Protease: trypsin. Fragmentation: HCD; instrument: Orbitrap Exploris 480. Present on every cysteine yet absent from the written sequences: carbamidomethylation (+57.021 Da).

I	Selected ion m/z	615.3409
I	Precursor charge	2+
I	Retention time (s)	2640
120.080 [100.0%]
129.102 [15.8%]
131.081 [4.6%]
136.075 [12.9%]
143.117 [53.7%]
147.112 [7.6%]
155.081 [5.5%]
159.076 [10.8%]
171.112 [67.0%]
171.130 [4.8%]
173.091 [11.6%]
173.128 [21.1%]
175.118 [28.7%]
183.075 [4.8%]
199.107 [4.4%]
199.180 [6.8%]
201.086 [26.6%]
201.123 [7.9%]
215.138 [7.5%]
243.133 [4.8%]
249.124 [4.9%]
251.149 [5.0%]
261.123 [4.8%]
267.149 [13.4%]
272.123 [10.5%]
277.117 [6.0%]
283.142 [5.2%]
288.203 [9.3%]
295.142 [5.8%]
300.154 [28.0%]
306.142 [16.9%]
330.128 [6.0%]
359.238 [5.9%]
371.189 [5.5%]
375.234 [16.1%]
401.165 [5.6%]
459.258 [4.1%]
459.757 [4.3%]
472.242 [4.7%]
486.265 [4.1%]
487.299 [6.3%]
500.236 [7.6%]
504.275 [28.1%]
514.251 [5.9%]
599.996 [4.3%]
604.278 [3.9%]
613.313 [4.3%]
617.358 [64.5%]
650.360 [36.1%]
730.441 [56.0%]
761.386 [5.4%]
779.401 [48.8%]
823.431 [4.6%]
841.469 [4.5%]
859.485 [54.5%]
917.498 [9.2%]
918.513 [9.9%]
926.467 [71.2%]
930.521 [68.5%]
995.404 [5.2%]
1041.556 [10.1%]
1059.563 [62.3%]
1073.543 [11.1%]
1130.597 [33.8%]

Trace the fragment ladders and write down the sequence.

The precursor sits at m/z 615.3409 with charge 2+, so the neutral mass is 1228.667 Da.

Starting from water plus a proton (19.018), the y series reads from the C-terminus:
y1 175.118: +156.100 = R
y2 288.203: +113.085 = L/I
y3 375.234: +87.031 = S
y4 504.275: +129.041 = E
y5 617.358: +113.083 = L/I
y6 730.441: +113.083 = L/I
y7 859.485: +129.044 = E
y8 930.521: +71.036 = A
y9 1059.563: +129.042 = E
y10 1130.597: +71.034 = A
From the final y ion to the whole peptide (MH+): 99.08 = V

Stepping through the b ions from the N-terminus, beginning from a proton (1.007):
b2 171.112: +170.105 = maybe A + V, or G + L/I; order not shown
b3 300.154: +129.042 = E
b4 371.189: +71.035 = A
b5 500.236: +129.047 = E
b6 613.313: +113.077 = L/I

VAEAEILESIR matches; calculated mass 1228.666 Da. Caveat: nothing in these steps tells L from I.

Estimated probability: 99%
Labelled peaks: 143.117 -> a(2) | 171.112 -> b(2) | 173.091 -> internal-AE-CO | 173.128 -> internal-SI-CO | 175.118 -> y(1) | 183.075 -> internal-AE-H2O | 201.086 -> internal-AE | 201.123 -> internal-SI | 215.138 -> internal-EI-CO | 243.133 -> internal-EI | 272.123 -> internal-AEA | 288.203 -> y(2) | 300.154 -> b(3) | 330.128 -> internal-EAE | 371.189 -> b(4) | 375.234 -> y(3) | 401.165 -> internal-AEAE | 486.265 -> y(4)-H2O | 500.236 -> b(5) | 504.275 -> y(4) | 613.313 -> b(6) | 617.358 -> y(5) | 730.441 -> y(6) | 841.469 -> y(7)-H2O | 859.485 -> y(7) | 930.521 -> y(8) | 1041.556 -> y(9)-H2O | 1059.563 -> y(9) | 1130.597 -> y(10)